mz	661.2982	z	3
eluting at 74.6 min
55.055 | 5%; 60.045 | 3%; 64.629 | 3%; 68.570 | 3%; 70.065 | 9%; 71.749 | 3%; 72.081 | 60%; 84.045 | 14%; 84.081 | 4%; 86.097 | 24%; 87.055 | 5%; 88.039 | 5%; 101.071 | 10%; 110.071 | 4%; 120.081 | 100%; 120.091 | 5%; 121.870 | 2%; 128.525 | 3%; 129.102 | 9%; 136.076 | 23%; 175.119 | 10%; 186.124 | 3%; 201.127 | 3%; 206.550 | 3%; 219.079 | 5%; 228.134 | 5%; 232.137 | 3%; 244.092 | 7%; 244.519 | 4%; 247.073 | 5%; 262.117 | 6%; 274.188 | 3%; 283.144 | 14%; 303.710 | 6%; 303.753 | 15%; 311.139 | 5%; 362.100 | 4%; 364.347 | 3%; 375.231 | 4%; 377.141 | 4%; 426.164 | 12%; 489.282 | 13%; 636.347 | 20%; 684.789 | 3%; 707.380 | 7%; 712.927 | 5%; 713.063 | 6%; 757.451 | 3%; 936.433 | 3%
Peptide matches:
- YFDMDQVFNDAFNTVR (confidence 99%)
PTMs: none; Molecular formula: C89H124N22O28S; Explained intensity: 70%; Cleavages seen: 8 of 15; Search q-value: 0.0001; Neutral mass: 1980.873 Da; Residues the ladder does not order: Y1-F2, M4-D10
Peak labels: 72.081: imm(V) | 84.045: imm(Q-NH3) | 87.055: imm(N) | 88.039: imm(D) | 101.071: imm(Q) | 120.081: imm(F) | 136.076: imm(Y) | 175.119: y1 | 219.079: int DM-CO | 228.134: int QV | 244.092: int DQ | 247.073: int DM | 262.117: int FN | 274.188: y2 | 283.144: a2 | 311.139: b2 | 362.100: int DMD | 375.231: y3 | 426.164: b3 | 489.282: y4 | 636.347: y5 | 707.380: y6

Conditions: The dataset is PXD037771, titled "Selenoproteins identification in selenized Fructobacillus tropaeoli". Source species: Fructobacillus tropaeoli. Sample details: strain: CRL 2034; material: cell-free extract; medium: MRSf; time: 24 h growth; extract: size-exclusion chromatography selenium peak fraction, trypsin digest. The protein sample was treated with trypsin for digestion. Note that the data were acquired on Q Exactive HF with HCD fragmentation.